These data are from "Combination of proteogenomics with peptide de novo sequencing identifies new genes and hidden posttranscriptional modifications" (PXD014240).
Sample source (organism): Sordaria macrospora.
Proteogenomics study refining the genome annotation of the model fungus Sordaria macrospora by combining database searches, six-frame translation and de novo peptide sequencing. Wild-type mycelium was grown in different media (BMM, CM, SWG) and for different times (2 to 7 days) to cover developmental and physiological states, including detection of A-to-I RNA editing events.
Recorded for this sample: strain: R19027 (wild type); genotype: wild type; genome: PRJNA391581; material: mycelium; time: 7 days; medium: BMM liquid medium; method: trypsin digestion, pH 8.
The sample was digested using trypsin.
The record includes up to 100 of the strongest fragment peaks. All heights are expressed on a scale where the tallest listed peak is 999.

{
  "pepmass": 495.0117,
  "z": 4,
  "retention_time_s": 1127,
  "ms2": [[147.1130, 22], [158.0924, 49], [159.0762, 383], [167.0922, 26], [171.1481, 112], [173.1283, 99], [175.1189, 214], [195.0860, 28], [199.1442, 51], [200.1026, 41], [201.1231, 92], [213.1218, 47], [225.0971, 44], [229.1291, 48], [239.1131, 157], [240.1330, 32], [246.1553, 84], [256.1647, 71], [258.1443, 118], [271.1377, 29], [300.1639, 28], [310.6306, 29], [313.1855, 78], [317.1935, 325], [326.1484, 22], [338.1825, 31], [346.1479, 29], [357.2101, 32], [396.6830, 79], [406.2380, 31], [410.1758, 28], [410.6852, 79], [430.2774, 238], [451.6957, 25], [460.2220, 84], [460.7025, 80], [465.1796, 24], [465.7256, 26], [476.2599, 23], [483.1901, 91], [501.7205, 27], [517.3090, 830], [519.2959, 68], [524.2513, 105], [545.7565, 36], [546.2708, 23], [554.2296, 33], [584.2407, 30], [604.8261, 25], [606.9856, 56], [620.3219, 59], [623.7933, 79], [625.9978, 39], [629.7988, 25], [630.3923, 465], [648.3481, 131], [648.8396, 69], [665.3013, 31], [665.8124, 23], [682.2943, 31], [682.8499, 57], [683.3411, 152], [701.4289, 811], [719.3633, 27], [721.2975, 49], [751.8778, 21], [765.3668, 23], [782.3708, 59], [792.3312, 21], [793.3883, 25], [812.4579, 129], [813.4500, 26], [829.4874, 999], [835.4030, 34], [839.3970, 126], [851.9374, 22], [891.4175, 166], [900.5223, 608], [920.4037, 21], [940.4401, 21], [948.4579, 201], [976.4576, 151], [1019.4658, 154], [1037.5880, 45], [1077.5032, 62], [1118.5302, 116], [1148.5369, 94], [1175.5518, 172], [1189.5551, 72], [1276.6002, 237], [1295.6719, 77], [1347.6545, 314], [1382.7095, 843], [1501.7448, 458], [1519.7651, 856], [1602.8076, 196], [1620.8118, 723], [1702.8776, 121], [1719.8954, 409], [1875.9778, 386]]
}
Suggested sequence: TGVVTHSSGNHAQALSLAAR
Match probability: 0.99
Calculated mass: 1976.0188 Da; Precursor error: -0.6 ppm; Explained intensity: 81%; Measured neutral mass: 1976.018 Da
Matched peaks:
y1-NH3	158.0924
b2	159.0762
VV-CO internal	171.1481
VT-CO internal	173.1283
y1	175.1189
VV internal	199.1442
AQ internal	200.1026
VT internal	201.1231
HS internal	225.0971
y2-NH3	229.1291
TH internal	239.1131
b3-H2O	240.1330
y2	246.1553
GVV internal	256.1647
b3	258.1443
AQA internal	271.1377
y3-NH3	300.1639
QAL internal	313.1855
y3	317.1935
VTH internal	338.1825
b4	357.2101
y8-H2O++	406.2380
y4	430.2774
y5	517.3090
y10++	519.2959
y12++	604.8261
y18+++	606.9856
y19+++	625.9978
b13-H2O++	629.7988
y6	630.3923
y13++	648.3481
b14-NH3++	665.8124
y14-H2O++	682.8499
y14-NH3++	683.3411
y7	701.4289
y15-NH3++	751.8778
b16-H2O++	765.3668
y8-NH3	812.4579
y8	829.4874
y17-NH3++	851.9374
y9	900.5223
b10	940.4401
y10	1037.5880
b11	1077.5032
b12	1148.5369
b13	1276.6002
y13	1295.6719
b14	1347.6545
y14	1382.7095
y15-H2O	1501.7448
y15	1519.7651
y16-H2O	1602.8076
y16	1620.8118
y17-NH3	1702.8776
y17	1719.8954
y19	1875.9778